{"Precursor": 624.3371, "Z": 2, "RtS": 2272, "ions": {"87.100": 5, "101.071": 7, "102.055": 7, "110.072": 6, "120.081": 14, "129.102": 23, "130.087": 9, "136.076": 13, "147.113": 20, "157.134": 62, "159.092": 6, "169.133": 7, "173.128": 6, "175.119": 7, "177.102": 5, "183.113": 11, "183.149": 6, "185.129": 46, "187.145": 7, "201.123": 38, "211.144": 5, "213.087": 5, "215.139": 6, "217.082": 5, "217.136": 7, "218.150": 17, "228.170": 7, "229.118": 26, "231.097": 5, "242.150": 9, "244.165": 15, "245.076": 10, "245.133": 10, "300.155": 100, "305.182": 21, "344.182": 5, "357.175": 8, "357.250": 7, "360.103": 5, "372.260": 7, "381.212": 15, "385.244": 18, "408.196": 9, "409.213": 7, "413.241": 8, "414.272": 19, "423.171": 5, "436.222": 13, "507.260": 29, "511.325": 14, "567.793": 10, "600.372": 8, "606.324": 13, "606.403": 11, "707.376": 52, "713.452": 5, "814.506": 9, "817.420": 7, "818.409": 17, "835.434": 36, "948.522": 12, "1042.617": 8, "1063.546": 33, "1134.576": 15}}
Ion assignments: 101.071 is Imm-Q; 129.102 is y1-H2O; 130.087 is y1-NH3; 147.113 is y1; 157.134 is a2; 185.129 is b2; 201.123 is y2-NH3; 218.150 is y2; 229.118 is int DL; 242.150 is int LQ; 300.155 is b3; 305.182 is y3; 357.175 is int DLQ; 385.244 is a4; 409.213 is y8-H2O 2+; 413.241 is b4; 436.222 is y4; 507.260 is y5; 567.793 is y11 2+; 606.324 is y6; 707.376 is y7; 817.420 is y8-H2O; 818.409 is y8-NH3; 835.434 is y8; 948.522 is y9; 1063.546 is y10; 1134.576 is y11
Rank 1: LADLQTVAMSAK (confident, 99%)
Molecular formula: C53H94N14O18S
Mass error: +0.4 ppm
Explained intensity: 68%
Bond coverage: 11 of 11
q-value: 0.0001
Source protein: DRBM domain-containing protein (PSYICH_LOCUS886, A0A9P0G787)
Position in protein: 299-310
Organism: Psylliodes chrysocephalus
Measured neutral mass: 1246.660 Da
Stretches of unproven order: none

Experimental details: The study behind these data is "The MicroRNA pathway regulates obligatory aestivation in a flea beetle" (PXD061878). Biological source: Psylliodes chrysocephalus. Sample conditions: material: whole body, adult females (pool of 4). Peptides were generated by digestion with trypsin. Fragment spectra were generated by HCD and measured on Q Exactive.